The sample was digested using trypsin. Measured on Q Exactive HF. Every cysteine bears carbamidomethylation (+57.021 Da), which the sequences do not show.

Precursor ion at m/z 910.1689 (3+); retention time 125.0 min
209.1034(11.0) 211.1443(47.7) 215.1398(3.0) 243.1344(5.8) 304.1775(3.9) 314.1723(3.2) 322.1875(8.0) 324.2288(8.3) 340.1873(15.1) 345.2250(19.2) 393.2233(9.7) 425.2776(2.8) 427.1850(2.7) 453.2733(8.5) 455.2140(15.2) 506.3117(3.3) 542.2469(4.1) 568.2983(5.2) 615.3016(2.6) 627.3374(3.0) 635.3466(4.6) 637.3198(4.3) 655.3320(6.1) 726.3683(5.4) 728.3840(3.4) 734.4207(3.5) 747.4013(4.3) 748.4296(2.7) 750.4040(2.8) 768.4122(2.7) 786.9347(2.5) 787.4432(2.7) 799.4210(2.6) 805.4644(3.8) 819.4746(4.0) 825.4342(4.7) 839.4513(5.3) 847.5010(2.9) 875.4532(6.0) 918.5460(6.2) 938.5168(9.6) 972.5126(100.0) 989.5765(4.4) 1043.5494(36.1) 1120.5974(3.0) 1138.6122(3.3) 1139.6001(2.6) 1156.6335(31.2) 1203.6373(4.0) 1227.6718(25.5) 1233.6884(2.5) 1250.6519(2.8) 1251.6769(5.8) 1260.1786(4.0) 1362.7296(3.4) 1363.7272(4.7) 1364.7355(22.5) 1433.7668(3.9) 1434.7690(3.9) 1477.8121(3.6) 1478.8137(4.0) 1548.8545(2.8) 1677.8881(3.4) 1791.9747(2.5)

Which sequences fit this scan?
LPIEDSLAVLEAIHALAPGASSLDVAR
Assignment confidence: confident
Close rivals: none close

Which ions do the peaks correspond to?
mz,ion
209.1034,int. HA
211.1443,b2
215.1398,int. IE-CO
243.1344,int. IE
314.1723,int. LEA
322.1875,int. AIH
324.2288,b3
340.1873,int. PIE
345.2250,y3
393.2233,int. AIHA
425.2776,a4
453.2733,b4
455.2140,int. PIED
542.2469,int. PIEDS
568.2983,b5
627.3374,a6
637.3198,b6-H2O
655.3320,b6
747.4013,y7
750.4040,b7-H2O
768.4122,b7
786.9347,b15++
787.4432,b15++ isotope
839.4513,b8
875.4532,y9
938.5168,b9
972.5126,y10
1043.5494,y11
1138.6122,y23++
1139.6001,y12-NH3
1156.6335,y12
1227.6718,y13
1251.6769,b12
1364.7355,y14
1477.8121,y15
1478.8137,y15 isotope
1548.8545,y16
1677.8881,y17

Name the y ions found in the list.
y3, y7, y9, y10, y11, y12, y13, y14, y15, y16, y17 and y23.

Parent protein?
Glyceraldehyde-3-phosphate dehydrogenase (NMQ05_12475, A0ACD4B3L6, Microbacterium maritypicum), residues 66 to 92 (shared; other genes: 2).

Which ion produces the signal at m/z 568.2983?
That peak, m/z 568.2983, is b5: the first 5 residues (LPIED), charge 1+.